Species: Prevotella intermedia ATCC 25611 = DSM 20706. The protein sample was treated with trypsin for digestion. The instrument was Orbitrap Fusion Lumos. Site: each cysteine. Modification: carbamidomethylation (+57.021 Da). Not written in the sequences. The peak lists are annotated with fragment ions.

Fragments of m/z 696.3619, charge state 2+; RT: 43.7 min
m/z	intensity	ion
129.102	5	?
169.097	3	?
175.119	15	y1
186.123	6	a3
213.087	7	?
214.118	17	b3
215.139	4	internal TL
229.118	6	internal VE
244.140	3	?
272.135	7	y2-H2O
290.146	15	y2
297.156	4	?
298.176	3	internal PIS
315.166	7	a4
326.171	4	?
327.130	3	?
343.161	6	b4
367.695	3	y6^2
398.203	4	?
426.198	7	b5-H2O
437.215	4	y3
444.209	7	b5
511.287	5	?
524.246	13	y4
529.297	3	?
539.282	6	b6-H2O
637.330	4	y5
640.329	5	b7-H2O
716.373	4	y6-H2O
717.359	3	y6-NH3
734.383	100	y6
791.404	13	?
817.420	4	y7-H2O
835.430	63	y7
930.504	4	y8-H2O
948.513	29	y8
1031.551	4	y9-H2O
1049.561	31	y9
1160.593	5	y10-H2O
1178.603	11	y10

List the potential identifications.
1) GGVETLTPISFN(deam)R	0.98

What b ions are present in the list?
b3, b4 and b5.

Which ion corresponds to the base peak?
m/z 734.383 corresponds to y6, i.e. the last 6 residues (PISFNR), charge 1+.

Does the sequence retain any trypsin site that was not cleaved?
Zero.